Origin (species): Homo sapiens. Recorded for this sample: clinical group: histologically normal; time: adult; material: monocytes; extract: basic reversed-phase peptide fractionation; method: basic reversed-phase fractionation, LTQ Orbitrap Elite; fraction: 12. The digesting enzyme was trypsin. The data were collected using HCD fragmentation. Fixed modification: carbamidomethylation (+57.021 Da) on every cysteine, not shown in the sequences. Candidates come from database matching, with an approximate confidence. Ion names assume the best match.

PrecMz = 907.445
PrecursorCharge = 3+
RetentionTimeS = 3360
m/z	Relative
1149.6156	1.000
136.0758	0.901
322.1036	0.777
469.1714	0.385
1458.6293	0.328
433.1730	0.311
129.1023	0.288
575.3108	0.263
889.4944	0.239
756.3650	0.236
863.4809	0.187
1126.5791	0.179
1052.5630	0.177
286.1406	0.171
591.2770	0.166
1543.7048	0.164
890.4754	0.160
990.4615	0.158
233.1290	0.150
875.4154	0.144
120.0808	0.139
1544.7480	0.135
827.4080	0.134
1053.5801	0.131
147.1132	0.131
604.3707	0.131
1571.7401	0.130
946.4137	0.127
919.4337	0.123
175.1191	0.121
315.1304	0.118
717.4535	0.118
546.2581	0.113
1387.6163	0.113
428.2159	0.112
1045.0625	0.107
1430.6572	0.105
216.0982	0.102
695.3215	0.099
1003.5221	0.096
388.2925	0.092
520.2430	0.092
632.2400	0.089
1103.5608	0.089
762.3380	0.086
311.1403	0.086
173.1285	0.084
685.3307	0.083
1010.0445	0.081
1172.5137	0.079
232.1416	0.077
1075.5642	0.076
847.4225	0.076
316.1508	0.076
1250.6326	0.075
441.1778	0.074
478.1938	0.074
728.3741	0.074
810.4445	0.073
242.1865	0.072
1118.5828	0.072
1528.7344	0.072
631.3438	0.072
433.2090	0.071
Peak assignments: 147.1132 y1+ | 388.2925 y3+ | 604.3707 y5+ | 717.4535 y6+ | 889.4944 y8+ | 1052.5630 y9+ | 1149.6156 y10+ | 575.3108 y10++ | 1045.0625 y19++ | 1126.5791 y20++ | 322.1036 b2+ | 469.1714 b3+ | 632.2400 b4+ | 946.4137 b7+ | 1172.5137 b9+ | 1387.6163 b11+ | 1458.6293 b12+ | 1571.7401 b13+ | 129.1023 y1-H2O+ | 441.1778 a3+ | 216.0982 internal-SQ | 242.1865 internal-LK | 286.1406 internal-GDI | 311.1403 internal-YF | 316.1508 internal-DIS | 433.1730 internal-PYGD | 546.2581 internal-PYGDI | 120.0808 imm(F) | 136.0758 imm(Y)
Likeliest peptide: (carb)-DYFYASRPESQALPYGDISELKK [firm]
Modifications: carbamylation on the N-terminus; Intensity explained: 64%; Measured neutral mass: 2719.313 Da; Order not fixed by the main ion series: D1-Y2, A5-R7, P8-E9, S10-Q11, G16-D17, S19-E20, L21-K22